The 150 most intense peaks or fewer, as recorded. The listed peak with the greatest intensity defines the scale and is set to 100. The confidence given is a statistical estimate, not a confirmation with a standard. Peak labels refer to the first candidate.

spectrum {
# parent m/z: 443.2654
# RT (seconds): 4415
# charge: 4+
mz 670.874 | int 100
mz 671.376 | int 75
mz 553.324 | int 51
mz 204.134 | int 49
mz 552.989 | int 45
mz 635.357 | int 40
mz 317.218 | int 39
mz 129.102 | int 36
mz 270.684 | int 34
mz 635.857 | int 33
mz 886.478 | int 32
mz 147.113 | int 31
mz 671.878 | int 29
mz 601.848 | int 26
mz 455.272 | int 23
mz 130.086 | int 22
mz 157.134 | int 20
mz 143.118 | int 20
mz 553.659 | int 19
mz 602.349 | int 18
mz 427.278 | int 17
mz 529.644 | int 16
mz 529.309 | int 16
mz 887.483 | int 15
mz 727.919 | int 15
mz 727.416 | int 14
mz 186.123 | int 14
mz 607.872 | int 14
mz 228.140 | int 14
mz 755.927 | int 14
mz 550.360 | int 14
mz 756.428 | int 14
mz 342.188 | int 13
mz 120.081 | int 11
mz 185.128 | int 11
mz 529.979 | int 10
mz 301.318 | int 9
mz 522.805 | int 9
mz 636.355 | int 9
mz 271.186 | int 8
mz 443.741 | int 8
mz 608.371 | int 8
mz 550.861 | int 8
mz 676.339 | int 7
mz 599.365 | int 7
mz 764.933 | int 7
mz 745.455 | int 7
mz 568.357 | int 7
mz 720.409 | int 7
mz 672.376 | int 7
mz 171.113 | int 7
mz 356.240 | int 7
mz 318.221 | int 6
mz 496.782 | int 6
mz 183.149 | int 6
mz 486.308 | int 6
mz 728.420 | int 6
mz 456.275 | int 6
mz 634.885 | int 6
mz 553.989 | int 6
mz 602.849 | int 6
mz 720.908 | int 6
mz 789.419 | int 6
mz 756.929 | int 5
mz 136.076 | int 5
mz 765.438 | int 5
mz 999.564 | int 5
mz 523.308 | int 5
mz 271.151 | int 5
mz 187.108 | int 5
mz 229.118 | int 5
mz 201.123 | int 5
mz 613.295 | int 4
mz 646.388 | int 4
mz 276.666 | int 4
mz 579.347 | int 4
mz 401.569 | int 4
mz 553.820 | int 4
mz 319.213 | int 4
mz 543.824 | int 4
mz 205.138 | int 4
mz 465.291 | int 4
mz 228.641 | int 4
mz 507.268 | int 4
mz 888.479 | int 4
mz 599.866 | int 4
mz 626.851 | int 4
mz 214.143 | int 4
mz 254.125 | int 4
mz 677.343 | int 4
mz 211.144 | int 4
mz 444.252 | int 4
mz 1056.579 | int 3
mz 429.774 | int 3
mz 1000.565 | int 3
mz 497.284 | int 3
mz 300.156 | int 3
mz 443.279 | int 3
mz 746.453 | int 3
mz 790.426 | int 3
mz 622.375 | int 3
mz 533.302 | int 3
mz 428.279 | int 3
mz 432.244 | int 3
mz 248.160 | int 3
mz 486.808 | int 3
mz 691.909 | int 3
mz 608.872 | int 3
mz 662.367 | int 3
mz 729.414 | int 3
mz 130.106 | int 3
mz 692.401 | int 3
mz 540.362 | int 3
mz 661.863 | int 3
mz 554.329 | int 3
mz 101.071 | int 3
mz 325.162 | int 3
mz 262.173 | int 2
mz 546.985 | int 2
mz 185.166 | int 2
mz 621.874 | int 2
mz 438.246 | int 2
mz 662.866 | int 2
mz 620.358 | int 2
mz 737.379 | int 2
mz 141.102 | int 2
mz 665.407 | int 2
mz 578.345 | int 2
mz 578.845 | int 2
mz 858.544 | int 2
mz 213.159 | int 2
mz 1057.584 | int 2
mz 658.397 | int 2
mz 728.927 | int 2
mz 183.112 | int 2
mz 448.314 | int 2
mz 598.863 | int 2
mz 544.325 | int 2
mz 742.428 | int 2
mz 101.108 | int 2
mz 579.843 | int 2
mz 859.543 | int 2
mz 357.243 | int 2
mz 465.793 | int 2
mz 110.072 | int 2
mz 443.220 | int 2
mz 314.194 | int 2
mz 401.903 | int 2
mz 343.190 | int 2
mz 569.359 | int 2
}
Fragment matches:
147.113: y1
204.134: y2
317.218: y3
432.244: y4
737.379: y7
496.782: y9^2
553.324: y10^2
601.848: y11^2
401.569: y11^3
658.397: y12^2
529.309: y14^3
552.989: y15^3
185.128: b2
455.272: b4
228.140: b4^2
568.357: b5
665.407: b6
727.416: b13^2
129.102: y1-H2O
130.086: y1-NH3
186.123: y2-H2O
187.108: y2-NH3
727.919: y13-NH3^2
438.246: b4-NH3
157.134: a2
427.278: a4
540.362: a5
183.149: IP-CO internal
185.166: IV-CO internal
201.123: DI-CO internal
211.144: IP internal
213.159: IV internal
229.118: DI internal
271.151: NR internal
300.156: ADI internal
342.188: ANR internal
101.108: imm K
120.081: imm F
130.106: y1-H2O iso1
205.138: y2 iso1
228.641: b4^2 iso1
318.221: y3 iso1
343.190: ANR internal iso1
401.903: y11^3 iso1
428.279: a4 iso1
456.275: b4 iso1
497.284: y9^2 iso1
529.644: y14^3 iso1
529.979: y14^3 iso2
569.359: b5 iso1
602.349: y11^2 iso1
602.849: y11^2 iso2
728.420: y13-NH3^2 iso1
728.927: y13-NH3^2 iso2
Best candidate: LANRIPIVRSFADIGK (0.99)
Mass error: +0.7 ppm | Bonds covered: 11 of 15 | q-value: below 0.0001 | Order taken from the database: N3-R4, V8-R9, S10-A12
Probable co-eluting peptide: GLLNAIVIRETK (3+, m/z 442.94): b2 171.113, y2 248.160, y4 533.302, y5 646.388, y6 745.455, y7 858.544

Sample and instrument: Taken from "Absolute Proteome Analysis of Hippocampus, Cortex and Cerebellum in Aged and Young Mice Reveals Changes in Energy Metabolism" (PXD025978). The sample was taken from Mus musculus. Sample details: strain: C57BL/10J; extract: SDS lysate, MED FASP LysC and trypsin digest. The proteins underwent trypsin digestion. Instrument and fragmentation method: Q Exactive HF, HCD.